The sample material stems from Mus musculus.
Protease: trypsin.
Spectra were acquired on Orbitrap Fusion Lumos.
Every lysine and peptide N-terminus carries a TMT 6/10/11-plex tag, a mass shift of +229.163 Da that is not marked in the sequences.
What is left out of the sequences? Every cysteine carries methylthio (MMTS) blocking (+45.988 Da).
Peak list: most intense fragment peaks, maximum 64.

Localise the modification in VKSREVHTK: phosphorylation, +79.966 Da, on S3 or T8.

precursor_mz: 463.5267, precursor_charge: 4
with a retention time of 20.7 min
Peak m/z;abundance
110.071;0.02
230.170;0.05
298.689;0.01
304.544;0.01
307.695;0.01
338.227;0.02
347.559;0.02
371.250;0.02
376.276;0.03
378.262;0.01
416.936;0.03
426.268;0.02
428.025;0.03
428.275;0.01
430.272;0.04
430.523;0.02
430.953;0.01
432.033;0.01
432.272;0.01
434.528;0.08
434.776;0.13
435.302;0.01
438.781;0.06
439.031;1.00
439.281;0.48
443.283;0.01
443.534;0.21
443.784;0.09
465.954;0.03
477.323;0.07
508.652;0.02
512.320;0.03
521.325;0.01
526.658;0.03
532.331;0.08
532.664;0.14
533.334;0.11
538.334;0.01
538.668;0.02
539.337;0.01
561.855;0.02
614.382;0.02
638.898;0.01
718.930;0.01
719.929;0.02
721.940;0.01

The peptide is VKS[Phospho]REVHTK; the site is S3. S3 fits y3^2 at 307.695, y2 at 477.323 and y3 at 614.382; the alternative, T8, fails to.

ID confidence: confident, 99%
Peak annotations: 110.07 is Imm-H; 230.17 is cleaved tag; 298.69 is y3-18^2; 307.70 is y3^2; 376.28 is y1; 378.26 is b3-98^2; 439.03 is parent-98^4; 439.28 is parent-98^4 13C; 477.32 is y2; 614.38 is y3; 638.90 is b7-98^2